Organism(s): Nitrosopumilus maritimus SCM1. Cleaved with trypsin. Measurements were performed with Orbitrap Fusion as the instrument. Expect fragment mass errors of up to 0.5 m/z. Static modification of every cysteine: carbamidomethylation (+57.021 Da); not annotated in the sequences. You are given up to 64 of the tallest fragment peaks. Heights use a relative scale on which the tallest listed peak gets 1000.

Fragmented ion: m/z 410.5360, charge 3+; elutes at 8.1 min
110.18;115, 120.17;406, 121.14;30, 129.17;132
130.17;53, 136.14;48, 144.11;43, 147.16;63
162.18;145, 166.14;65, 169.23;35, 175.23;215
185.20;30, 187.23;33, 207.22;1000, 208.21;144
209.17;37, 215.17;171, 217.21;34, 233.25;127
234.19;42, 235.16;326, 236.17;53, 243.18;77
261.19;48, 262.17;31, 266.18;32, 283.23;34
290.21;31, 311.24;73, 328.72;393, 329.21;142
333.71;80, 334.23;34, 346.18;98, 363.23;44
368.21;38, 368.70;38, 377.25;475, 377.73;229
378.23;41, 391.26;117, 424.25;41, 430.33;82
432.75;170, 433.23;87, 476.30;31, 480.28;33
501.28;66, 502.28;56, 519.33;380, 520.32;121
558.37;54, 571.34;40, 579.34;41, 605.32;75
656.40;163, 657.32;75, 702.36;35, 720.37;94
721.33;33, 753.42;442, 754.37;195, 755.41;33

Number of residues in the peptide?
Peptide length = 10 residues.

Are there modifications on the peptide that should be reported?
No.

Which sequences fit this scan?
1. SFIEPHQTDR (prob. 99%)

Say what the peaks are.
y1 = 175.23 | y2 = 290.21 | y3 = 391.26 | y4 = 519.33 | y5 = 656.40 | y5^2 = 328.72 | y6 = 753.42 | y6^2 = 377.25 | b2 = 235.16 | y4-H2O = 501.28 | y7-H2O^2 = 432.75 | a2 = 207.22 | imm. H = 110.18 | imm. F = 120.17 | y4 M+1 = 520.32 | y5 M+1 = 657.32 | y6 M+1 = 754.37

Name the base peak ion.
The peak at m/z 207.22 is a2: the first 2 residues (SF), charge 1+, minus CO.

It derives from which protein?
Amidophosphoribosyltransferase (purF, A9A5G6), residues 333 to 342.

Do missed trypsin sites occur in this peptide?
Count: 0.

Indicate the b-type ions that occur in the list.
b2.